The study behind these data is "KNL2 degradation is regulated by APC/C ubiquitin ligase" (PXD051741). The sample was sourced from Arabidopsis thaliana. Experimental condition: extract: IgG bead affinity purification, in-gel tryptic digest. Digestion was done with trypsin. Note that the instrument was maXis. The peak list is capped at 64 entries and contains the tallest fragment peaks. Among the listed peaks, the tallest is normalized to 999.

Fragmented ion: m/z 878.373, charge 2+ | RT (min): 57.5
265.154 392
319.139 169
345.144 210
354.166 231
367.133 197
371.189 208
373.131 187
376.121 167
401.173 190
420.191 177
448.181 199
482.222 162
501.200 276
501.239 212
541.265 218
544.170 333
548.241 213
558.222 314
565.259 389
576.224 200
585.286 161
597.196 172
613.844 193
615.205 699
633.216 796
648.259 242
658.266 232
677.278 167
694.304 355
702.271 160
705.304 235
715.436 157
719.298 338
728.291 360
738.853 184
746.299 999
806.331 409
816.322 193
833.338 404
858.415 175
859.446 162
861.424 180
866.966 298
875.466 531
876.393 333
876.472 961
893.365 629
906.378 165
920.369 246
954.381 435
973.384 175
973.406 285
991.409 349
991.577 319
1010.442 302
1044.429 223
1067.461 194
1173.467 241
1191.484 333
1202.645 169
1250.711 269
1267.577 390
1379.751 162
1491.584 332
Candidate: EMEDGALSSAAEEGNFV (0.99)
Mods: none
Formula: C72H110N18O31S
Theoretical neutral mass: 1754.7305 Da
Specificity: one end was not made by the enzyme
Annotation:
265.15 y2
319.14 int GNF
448.18 int EGNF
544.17 b5-H2O
548.24 y5-NH3
565.26 y5
615.21 b6-H2O
633.22 b6
677.28 y6-NH3
694.30 y6
728.29 b7-H2O
746.30 b7
833.34 b8
906.38 y9-NH3
920.37 b9
973.38 b10-H2O
991.41 b10
1010.44 y10
1044.43 b11-H2O
1173.47 b12-H2O
1191.48 b12
1491.58 b15